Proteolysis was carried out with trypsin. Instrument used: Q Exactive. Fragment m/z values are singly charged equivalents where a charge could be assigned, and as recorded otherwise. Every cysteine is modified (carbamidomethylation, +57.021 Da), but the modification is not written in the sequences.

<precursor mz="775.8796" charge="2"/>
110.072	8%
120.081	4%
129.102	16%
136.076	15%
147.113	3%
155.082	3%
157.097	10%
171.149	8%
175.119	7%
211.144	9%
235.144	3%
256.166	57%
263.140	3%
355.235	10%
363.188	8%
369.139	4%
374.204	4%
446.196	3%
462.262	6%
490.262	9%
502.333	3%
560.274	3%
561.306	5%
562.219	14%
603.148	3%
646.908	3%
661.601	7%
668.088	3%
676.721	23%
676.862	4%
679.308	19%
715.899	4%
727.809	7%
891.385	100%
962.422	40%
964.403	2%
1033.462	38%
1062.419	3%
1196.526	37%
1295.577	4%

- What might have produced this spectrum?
  1. GVVVYAAPDGCVSEK	near certain, 99%

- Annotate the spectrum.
  * 129.102 = a2
* 136.076 = imm(Y)
* 147.113 = y1
* 157.097 = b2
* 235.144 = int VY-CO
* 256.166 = b3
* 263.140 = int VY
* 355.235 = b4
* 363.188 = y3
* 446.196 = y8++
* 679.308 = y6
* 891.385 = y8
* 962.422 = y9
* 1033.462 = y10
* 1196.526 = y11

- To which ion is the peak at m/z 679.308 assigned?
  m/z 679.308 is assigned as y6, that is, the last 6 residues (GCVSEK), charge 1+.

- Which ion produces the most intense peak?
  The peak at m/z 891.385 comes from y8, that is, the last 8 residues (PDGCVSEK), charge 1+.

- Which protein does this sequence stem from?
  MORN repeat-containing protein 1 (Tb06.26G9.330, Q587D3), residues 131 to 145.